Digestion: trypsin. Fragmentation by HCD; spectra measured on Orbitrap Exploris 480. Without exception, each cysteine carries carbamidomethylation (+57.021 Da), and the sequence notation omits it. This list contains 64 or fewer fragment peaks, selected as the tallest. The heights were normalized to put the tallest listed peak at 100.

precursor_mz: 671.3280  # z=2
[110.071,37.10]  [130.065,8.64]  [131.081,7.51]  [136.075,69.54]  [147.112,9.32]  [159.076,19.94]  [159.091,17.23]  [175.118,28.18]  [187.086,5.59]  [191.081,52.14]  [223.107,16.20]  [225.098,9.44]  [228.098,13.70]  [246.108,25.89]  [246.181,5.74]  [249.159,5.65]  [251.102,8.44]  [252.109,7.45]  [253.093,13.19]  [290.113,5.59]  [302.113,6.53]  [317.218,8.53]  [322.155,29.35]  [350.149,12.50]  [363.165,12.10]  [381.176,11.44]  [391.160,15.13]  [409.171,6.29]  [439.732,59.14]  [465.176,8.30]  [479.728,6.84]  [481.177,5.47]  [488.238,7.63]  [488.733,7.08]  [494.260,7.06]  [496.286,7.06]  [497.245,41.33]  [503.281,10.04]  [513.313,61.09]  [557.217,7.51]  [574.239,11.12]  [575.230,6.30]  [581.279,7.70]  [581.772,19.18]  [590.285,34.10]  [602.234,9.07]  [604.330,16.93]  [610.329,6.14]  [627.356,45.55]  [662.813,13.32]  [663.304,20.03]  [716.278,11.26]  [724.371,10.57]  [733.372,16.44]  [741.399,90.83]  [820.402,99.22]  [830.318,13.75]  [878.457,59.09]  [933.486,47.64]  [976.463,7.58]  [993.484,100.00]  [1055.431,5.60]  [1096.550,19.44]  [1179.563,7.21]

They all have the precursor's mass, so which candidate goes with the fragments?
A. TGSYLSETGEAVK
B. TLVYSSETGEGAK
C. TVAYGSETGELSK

It's A: TGSYLSETGEAVK.

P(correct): 0.99
Peaks accounted for: 131.081 a2 | 136.075 immonium Y | 147.112 y1 | 159.076 b2 | 228.098 b3-H2O | 246.108 b3 | 246.181 y2 | 317.218 y3 | 381.176 a4 | 391.160 b4-H2O | 409.171 b4 | 503.281 y5 | 604.330 y6 | 662.813 prec-NH3 2+ | 733.372 y7 | 820.402 y8 | 933.486 y9 | 1096.550 y10